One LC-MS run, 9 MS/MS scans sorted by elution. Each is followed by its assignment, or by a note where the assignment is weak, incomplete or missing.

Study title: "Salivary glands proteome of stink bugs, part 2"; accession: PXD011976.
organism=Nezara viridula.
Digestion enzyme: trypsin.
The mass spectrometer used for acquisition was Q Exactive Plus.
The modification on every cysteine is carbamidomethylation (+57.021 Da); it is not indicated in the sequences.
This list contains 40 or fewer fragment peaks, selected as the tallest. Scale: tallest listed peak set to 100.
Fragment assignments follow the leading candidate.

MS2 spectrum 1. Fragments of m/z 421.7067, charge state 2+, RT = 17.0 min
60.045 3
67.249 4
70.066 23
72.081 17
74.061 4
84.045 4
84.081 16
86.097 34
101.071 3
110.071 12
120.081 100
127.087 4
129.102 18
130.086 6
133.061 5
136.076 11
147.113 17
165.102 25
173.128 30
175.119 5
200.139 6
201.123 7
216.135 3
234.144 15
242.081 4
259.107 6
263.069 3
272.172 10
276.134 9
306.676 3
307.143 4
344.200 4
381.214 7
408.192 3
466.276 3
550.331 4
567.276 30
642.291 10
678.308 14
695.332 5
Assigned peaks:
ion	m/z
y1	147.113
y2	234.144
y3	381.214
y5	567.276
y6	695.332
b2	276.134
y1-H2O	129.102
y1-NH3	130.086
y2-H2O	216.135
y6-NH3	678.308
b2-NH3	259.107
imm S	60.045
imm E-H2O	84.045
imm K-NH3	84.081
imm Q	101.071
imm F	120.081
Peptide call: FQGEFSK
Match confidence: probable, 95%
Modified residues: none; Monoisotopic mass: 841.3970 Da; Bonds covered: 5 of 6; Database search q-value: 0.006

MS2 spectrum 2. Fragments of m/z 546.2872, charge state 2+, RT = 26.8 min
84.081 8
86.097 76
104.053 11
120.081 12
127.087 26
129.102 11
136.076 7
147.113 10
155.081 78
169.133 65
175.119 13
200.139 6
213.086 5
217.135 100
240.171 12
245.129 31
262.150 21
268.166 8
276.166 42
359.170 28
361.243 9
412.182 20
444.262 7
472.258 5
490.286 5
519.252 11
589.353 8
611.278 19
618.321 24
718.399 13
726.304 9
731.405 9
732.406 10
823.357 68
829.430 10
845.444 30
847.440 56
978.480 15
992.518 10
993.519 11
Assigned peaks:
ion	m/z
y1	175.119
y2	262.150
y6	718.399
y7	847.440
b2	245.129
y7-H2O	829.430
y8-NH3++	472.258
a2	217.135
imm L/I	86.097
imm M	104.053
Peptide call: MLERSNVSR
Match confidence: unlikely, 30%
Other candidates: other (likely, 70%)

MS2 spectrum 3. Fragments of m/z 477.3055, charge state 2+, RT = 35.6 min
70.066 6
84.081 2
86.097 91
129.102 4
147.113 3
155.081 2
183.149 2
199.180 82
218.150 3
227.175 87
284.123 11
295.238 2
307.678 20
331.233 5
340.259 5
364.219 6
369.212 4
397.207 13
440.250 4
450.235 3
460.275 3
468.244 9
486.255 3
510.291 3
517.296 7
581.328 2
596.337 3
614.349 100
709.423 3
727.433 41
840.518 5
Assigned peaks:
ion	m/z
y1	147.113
y5	614.349
y5++	307.678
y6	727.433
y6++	364.219
y7	840.518
b2	227.175
b3	340.259
y1-H2O	129.102
y5-H2O	596.337
y6-H2O	709.423
a2	199.180
internal ELPQ	468.244
imm P	70.066
imm K-NH3	84.081
imm L/I	86.097
Peptide call: LILELPQK
Match confidence: likely, 70%
Other candidates: other (unlikely, 30%)

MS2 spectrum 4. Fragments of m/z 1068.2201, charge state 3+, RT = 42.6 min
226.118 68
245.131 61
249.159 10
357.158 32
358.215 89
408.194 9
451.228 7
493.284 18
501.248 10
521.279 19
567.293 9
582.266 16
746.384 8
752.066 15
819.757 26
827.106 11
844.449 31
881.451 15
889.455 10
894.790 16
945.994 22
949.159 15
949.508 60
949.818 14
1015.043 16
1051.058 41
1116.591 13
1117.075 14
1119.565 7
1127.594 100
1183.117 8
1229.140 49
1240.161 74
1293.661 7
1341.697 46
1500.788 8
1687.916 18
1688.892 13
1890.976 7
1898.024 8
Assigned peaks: nothing assigned
Peptide call: none found

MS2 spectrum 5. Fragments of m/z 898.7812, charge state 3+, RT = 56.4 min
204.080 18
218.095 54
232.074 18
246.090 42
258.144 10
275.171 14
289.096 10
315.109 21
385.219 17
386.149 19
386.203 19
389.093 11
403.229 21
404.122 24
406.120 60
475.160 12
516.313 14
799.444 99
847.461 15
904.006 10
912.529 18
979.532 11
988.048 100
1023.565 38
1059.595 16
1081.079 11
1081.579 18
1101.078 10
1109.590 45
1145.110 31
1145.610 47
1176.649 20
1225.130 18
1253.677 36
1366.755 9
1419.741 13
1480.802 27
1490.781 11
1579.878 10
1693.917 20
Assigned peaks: nothing assigned
Peptide call: none found

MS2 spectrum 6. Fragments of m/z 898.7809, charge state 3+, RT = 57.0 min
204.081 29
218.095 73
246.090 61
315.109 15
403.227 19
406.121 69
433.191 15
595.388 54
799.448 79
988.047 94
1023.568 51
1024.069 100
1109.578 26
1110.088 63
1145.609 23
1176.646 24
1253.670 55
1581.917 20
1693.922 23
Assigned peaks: nothing assigned
Peptide call: none found

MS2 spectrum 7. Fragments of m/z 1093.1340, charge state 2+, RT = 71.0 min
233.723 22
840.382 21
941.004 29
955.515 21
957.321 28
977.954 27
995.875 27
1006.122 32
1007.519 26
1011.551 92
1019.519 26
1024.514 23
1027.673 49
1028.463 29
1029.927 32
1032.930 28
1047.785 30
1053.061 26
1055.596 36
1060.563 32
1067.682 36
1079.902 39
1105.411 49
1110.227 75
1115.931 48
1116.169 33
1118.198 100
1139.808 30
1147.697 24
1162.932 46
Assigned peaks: nothing assigned
Peptide call: unknown

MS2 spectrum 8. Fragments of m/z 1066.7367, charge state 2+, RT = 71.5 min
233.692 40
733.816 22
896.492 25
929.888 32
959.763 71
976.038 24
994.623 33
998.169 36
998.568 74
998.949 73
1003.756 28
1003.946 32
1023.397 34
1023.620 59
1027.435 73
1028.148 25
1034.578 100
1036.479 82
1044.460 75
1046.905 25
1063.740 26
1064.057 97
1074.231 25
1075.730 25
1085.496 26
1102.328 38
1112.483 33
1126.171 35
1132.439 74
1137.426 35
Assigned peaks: nothing assigned
Peptide call: no confident match

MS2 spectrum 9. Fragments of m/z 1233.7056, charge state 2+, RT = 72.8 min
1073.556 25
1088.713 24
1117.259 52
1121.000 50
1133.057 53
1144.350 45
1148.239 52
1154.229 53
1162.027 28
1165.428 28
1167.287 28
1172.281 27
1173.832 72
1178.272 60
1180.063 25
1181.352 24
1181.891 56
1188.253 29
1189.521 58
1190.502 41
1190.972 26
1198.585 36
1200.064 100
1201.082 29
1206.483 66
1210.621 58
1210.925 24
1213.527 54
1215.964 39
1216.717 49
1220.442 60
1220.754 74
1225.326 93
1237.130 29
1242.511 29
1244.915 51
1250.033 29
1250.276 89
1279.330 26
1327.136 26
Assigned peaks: nothing assigned
Peptide call: no reliable match